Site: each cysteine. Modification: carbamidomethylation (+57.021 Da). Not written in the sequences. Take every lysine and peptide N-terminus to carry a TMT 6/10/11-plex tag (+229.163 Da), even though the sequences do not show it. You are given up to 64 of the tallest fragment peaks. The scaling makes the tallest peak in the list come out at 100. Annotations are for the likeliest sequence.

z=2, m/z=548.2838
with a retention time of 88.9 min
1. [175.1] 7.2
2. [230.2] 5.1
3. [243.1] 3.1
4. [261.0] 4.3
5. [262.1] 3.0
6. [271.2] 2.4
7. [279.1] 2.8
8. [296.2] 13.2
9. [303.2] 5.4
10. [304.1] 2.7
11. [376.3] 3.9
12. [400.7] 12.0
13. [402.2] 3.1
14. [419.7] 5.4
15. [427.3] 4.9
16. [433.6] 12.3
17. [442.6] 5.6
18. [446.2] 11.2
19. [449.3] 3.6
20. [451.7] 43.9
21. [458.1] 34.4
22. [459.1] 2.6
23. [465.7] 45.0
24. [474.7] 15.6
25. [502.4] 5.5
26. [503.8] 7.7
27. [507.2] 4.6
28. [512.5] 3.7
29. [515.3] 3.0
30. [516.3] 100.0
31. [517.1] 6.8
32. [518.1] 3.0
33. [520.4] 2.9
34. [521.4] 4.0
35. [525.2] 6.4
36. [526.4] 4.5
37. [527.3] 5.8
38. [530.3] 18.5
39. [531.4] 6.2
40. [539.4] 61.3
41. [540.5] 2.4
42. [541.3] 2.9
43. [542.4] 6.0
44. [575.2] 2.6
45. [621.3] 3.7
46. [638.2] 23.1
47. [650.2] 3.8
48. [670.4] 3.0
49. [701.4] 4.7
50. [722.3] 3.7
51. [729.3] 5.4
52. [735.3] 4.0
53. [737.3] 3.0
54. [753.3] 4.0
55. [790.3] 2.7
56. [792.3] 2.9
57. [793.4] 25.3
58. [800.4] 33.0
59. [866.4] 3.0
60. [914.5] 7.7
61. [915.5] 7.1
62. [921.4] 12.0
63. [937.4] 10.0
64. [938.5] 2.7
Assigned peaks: 175.1: y1, 304.1: y2, 638.2: y5, 753.3: y6, 621.3: b3, 792.3: b5, 921.4: b6, 458.1: b2 or y4-NH3, 539.4: prec-H2O^2+
First choice: IDYNGER [secure, 98%]
PTMs: only the fixed ones
Molecular formula: C44[13C]4H75N12[15N]O16
Monoisotopic mass: 1094.5559 Da
Explained intensity: 22%
Bonds covered: 5 of 6
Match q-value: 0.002
Protein: Protein disulfide-isomerase (P4hb, P04785)
Protein's organism: Rattus norvegicus
Measured neutral mass: 1094.553 Da
Peptide ends: one end was not made by the enzyme
Residues the ladder does not order: N4-G5

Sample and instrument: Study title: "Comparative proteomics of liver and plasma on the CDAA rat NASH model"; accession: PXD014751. Species of origin: Rattus norvegicus. Sample conditions: strain: Han Wistar (RjHan:WI); time: 12 weeks on diet; diet: CDAA and CSAA animals mixed in one TMT plex. Protein cleavage by trypsin. The instrument was Orbitrap Fusion Lumos, and the fragmentation method was CID. Expect fragment mass errors of up to 0.5 m/z.